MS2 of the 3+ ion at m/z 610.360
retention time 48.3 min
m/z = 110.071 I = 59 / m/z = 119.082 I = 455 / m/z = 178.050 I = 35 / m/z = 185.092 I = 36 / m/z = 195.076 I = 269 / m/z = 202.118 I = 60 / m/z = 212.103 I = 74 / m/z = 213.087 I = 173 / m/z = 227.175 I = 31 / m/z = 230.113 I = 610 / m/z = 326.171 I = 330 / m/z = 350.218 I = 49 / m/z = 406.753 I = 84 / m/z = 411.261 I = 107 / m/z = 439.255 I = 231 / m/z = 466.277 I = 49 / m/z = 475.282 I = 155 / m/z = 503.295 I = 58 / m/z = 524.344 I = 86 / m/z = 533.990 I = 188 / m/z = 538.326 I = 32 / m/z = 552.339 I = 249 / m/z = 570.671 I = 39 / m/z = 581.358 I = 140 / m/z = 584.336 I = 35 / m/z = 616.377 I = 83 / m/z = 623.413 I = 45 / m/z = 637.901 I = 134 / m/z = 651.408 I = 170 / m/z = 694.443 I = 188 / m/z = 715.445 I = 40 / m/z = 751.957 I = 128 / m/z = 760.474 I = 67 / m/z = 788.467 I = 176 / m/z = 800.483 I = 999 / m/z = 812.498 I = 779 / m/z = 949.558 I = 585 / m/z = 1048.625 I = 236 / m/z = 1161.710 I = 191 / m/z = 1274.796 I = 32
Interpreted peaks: 503.30 = y5; 616.38 = y6 +L; 715.45 = y7 +V; 812.50 = y8 +P; 406.75 = y8++; 949.56 = y9 +H; 475.28 = y9++; 1048.63 = y10 +V; 1161.71 = y11 +L; 581.36 = y11++; 1274.80 = y12 +I; 637.90 = y12++; 694.44 = y13++ +L; 751.96 = y14++ +D; 800.48 = y15++ +P; 533.99 = y15+++; 230.11 = b2 +TQ; 466.28 = y9-H2O++; 212.10 = b2-H2O; 213.09 = b2-NH3; 202.12 = a2; 227.18 = internal LI; 326.17 = internal PDL; 350.22 = internal LVH; 439.26 = internal PDLI; 552.34 = internal PDLIL; 651.41 = internal PDLILV; 110.07 = immonium H
Sequence: TQPDLILVHPVLALSGR (99%)
Mods: none | Elemental formula: C83H141N23O23 | Backbone bonds with an ion: 11 of 16

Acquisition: These are HCD spectra. Source: synthetic peptides.